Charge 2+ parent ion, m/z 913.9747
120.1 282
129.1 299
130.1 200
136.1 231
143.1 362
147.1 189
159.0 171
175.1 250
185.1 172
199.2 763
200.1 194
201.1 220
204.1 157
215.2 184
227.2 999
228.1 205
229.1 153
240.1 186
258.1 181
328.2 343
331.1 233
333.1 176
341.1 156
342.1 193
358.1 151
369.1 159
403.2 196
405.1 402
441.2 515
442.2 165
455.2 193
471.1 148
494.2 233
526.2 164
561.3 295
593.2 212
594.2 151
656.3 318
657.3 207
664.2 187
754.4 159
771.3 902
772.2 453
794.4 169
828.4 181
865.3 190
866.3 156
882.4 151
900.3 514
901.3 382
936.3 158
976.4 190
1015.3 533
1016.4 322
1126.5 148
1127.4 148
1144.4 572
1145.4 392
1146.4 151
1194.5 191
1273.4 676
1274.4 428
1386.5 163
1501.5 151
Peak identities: 175.1 y1 +R | 405.1 y3 +TE | 561.3 y5 +GV | 771.3 y7 +PL | 900.3 y8 +E | 1015.3 y9 +D | 1144.4 y10 +E | 1273.4 y11 +E | 1386.5 y12 +I | 1501.5 y13 +D | 227.2 b2 +LL | 441.2 b4 +VD | 656.3 y6-H2O | 754.4 y7-NH3 | 882.4 y8-H2O | 1126.5 y10-H2O | 1127.4 y10-NH3 | 794.4 b7-H2O | 199.2 a2 | 526.2 a5 | 442.2 b4 13C | 772.2 y7 13C | 901.3 y8 13C | 1016.4 y9 13C | 1145.4 y10 13C | 1274.4 y11 13C
Suggested sequence: LLVDIEEDEPLGVTER (prob. 99%)
Modified residues: none
Molecular formula: C79H131N19O30
Calculated monoisotopic mass: 1825.9309 Da
Error: +2.1 ppm
Organism: Exaiptasia diaphana

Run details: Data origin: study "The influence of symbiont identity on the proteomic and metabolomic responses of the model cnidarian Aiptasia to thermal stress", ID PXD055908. Source organism: Exaiptasia diaphana. The sample: material: host tissue fraction (symbionts removed). The protease used was trypsin. Fragmentation was carried out by HCD, with Orbitrap Fusion Lumos as the instrument. Fragments were measured at unit resolution, so match them within 0.5 m/z.